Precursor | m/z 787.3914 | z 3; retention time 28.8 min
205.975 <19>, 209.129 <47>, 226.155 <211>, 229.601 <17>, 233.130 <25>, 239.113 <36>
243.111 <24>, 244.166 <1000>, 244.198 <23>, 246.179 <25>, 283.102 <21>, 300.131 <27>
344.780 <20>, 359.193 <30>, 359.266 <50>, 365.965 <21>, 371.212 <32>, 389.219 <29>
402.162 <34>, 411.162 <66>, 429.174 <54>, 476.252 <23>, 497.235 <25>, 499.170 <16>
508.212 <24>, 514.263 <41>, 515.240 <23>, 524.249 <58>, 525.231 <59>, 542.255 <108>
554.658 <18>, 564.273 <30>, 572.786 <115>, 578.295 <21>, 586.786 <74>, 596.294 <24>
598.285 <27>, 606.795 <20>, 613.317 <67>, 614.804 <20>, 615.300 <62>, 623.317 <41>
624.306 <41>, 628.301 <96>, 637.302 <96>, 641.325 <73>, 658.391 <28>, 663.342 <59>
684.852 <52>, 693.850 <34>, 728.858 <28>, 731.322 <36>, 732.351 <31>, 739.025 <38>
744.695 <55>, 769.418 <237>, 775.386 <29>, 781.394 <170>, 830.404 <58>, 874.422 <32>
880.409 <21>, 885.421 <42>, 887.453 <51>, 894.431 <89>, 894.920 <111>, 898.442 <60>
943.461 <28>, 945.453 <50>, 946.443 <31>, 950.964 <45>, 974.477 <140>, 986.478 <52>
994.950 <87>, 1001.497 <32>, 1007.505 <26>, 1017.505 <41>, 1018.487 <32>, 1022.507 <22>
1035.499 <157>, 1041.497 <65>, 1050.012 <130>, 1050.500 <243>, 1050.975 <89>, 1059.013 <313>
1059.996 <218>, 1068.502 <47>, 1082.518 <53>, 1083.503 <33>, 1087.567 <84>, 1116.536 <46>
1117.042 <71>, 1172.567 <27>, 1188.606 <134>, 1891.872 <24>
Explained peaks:
y2 +PK	244.166
y3 +D	359.193
y9	887.453
y10 +S	974.477
y11 +I	1087.567
y12 +T	1188.606
y13^2+ +H	663.342
y17^2+	874.422
y19^2+ +SH	986.478
y21^2+ +PY	1116.536
y21^3+	744.695
b2 +KP	226.155
b3 +Y	389.219
b4 +S	476.252
b5 +H	613.317
b8 +GVE	898.442
b9 +H	1035.499
b10 +H	1172.567
b10^2+	586.786
b11^2+ +T	637.302
b12^2+ +I	693.850
b17^2+	894.431
b18^2+ +I	950.964
b19^2+ +T	1001.497
b20^2+ +D	1059.013
b2-NH3	209.129
b3-H2O	371.212
b5-NH3	596.294
b9-H2O	1017.505
b9-NH3	1018.487
b11-H2O^2+	628.301
b12-H2O^2+	684.852
b13-NH3^2+	728.858
b17-H2O^2+	885.421
b20-H2O^2+	1050.012
b20-NH3^2+	1050.500
a9	1007.505
p-H2O^3+	781.394
int(HT)	239.113
y21^2+ isotope	1117.042
Peptide candidates:
  KPYSHGVEHHTISGGAEITDPK - high
Calculated monoisotopic mass: 2359.1557 Da; Precursor mass error: -1.4 ppm; Intensity explained: 61%; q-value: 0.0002; Organism: Ramazzottius varieornatus; Precursor neutral mass: 2359.152 Da

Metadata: The study's record names Ramazzottius varieornatus and Hypsibius exemplaris. Digestion: trypsin. Fragmentation by HCD; spectra measured on Orbitrap Exploris 480.